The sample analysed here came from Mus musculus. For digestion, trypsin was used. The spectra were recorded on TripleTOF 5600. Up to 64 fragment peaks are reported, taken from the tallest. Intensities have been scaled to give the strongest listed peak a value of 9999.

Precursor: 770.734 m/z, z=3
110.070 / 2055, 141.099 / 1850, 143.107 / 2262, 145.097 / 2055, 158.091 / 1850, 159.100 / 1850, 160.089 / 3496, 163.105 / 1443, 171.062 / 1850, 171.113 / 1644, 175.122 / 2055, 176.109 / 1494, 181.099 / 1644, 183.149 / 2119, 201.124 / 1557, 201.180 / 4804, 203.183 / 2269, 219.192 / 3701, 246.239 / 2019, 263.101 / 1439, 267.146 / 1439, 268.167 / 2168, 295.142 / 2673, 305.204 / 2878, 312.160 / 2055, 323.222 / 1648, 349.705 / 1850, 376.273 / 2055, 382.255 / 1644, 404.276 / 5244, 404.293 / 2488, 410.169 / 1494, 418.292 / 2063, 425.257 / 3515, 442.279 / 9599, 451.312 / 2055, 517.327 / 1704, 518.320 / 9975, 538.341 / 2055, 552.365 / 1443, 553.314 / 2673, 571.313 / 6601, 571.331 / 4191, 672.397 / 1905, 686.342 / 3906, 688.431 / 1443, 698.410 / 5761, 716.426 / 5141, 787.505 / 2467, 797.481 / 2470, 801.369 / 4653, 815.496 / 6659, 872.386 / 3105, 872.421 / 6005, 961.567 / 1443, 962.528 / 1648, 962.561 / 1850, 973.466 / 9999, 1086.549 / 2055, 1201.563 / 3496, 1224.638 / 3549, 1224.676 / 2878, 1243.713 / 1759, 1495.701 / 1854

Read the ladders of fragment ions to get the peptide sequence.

Neutral mass 2309.180 Da (precursor m/z 770.734, 3+).

y ladder, starting at 19.018 for water plus a proton, read from the C-terminus:
y1 175.122: +156.104 = R
y(n) 442.279: +267.157 = a stretch of undetermined residues
y(n) 571.313: +129.034 = E
y(n) 686.342: +115.029 = D
y(n) 801.369: +115.027 = D
y(n) 872.421: +71.052 = A
y(n) 973.466: +101.045 = T
y(n) 1086.549: +113.083 = L/I
y(n) 1201.563: +115.014 = D
y(n) 1495.701: +294.138 = a mass that would fit F + F
The gap from the last y ion to the whole peptide (MH+) is 814.49, which corresponds to a stretch of undetermined residues

b ions in order from the N-terminus, measured from a proton (1.007):
b1 404.276: +403.269 = V with the terminal +304.21
b2 518.320: +114.044 = N
b4 716.426: +198.106 = possibly P + T
b5 815.496: +99.070 = V
b6 962.561: +147.065 = F
b8 1224.638: +262.077 = possibly D + F, or D + M(+15.99), or M + M

Given the precursor mass, the b ion at 962.561 and the y ion at 1201.563 break bonds that are 147.07 apart: F

Sequence with mass gaps: (+304.21)-VN(198.106 Da)VFFDLTADDE(267.157 Da)R. L stands for leucine or isoleucine, which have the same mass.

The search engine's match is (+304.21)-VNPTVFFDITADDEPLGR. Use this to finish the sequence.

The gap of 198.106 is PT, calculated 198.100.
The gap of 267.157 is PLG, calculated 267.158.
Whole peptide: calculated 2309.185 Da, measured 2309.180.

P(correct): 0.99
Fragment matches:
y1-NH3	158.091
int(LG)	171.113
y1	175.122
int(TV)	201.124
int(FD)	263.101
int(PLG)	268.167
int(FF)	295.142
b1	404.276
int(FFD)	410.169
y4-NH3	425.257
y4	442.279
b2	518.320
y5-H2O	553.314
y5	571.313
y6	686.342
a4	688.431
b4-H2O	698.410
b4	716.426
b5-H2O	797.481
y7	801.369
b5	815.496
y8	872.421
b6	962.561
y9	973.466
y10	1086.549
y11	1201.563
b8	1224.638
y13	1495.701